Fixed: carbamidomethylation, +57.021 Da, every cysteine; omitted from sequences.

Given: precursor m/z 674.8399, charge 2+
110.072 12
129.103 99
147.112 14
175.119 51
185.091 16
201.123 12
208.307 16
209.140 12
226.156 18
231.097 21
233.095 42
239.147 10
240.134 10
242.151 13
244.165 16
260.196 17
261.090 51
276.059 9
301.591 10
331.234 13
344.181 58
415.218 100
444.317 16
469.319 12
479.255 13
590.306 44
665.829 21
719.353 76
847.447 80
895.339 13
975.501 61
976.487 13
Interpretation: EMIQKECAAIR (99%)
Modified residues: only the fixed ones; Molecular formula: C55H97N17O18S2; Calculated mass: 1347.6639 Da; Bond coverage: 6 of 10; Source protein: AP-1 complex subunit gamma-1 (AP1G1, O43747); Taxon: Homo sapiens
Peak labels: [(175.119, "y(1)+"), (233.095, "a(2)+"), (242.151, "int. IQ"), (261.090, "b(2)+"), (415.218, "y(7)-H2O++"), (479.255, "y(8)-H2O++"), (590.306, "y(5)+"), (665.829, "parent-H2O++"), (719.353, "y(6)+"), (847.447, "y(7)+"), (975.501, "y(8)+")]

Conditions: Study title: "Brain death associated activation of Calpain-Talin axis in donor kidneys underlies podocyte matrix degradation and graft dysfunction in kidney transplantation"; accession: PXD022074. Taxonomy: Homo sapiens. Cleaved with trypsin. Mass spectrometer: Q Exactive HF.